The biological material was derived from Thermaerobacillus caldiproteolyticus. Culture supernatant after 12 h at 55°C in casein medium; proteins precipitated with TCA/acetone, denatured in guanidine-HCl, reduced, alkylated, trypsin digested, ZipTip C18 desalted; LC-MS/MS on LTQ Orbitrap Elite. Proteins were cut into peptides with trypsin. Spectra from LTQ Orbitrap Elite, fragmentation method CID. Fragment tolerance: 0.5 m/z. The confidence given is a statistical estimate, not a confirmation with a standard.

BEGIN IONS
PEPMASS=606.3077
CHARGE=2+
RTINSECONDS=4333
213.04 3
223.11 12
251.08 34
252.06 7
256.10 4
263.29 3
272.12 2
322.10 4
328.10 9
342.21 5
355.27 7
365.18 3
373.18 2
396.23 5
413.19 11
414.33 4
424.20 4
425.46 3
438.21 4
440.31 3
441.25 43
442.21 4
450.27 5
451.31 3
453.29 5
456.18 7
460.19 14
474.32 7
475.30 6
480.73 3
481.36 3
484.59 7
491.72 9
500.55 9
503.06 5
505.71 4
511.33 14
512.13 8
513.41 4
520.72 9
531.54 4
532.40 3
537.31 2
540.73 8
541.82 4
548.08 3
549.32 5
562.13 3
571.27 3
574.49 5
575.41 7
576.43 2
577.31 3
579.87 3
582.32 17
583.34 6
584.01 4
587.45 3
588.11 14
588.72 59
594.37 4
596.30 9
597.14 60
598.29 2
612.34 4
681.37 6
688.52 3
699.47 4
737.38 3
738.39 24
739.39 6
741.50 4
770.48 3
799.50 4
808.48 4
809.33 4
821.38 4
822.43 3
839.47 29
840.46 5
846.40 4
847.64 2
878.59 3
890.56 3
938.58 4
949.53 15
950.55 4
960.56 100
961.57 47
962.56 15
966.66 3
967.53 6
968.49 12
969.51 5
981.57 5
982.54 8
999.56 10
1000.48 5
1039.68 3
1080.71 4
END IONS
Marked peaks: {"y2": 322.10, "y3": 453.29, "y4": 582.32, "y5": 681.37, "y6": 738.39, "y7": 839.47, "y8": 938.58, "y9(2+)": 520.72, "b4": 373.18, "b5": 474.32, "b9": 890.56, "y9-18(2+)": 511.33, "b3-18": 256.10, "b4-18": 355.27, "b5-18": 456.18, "b7-18": 612.34, "b8-18": 741.50, "precursor-18(2+)": 597.14, "y4 M+1": 583.34, "y6 M+1": 739.39, "y7 M+1": 840.46}
Ranking:
1. ATTVTGVEMFR (high)
Modified residues: none; Molecular formula: C52H86N14O17S; Share of listed intensity explained: 25%; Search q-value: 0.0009; Source protein: Elongation factor Tu (tuf, A0A7V9ZA37); Location: 254-264; Stretches of unproven order: A1-T2, F10-R11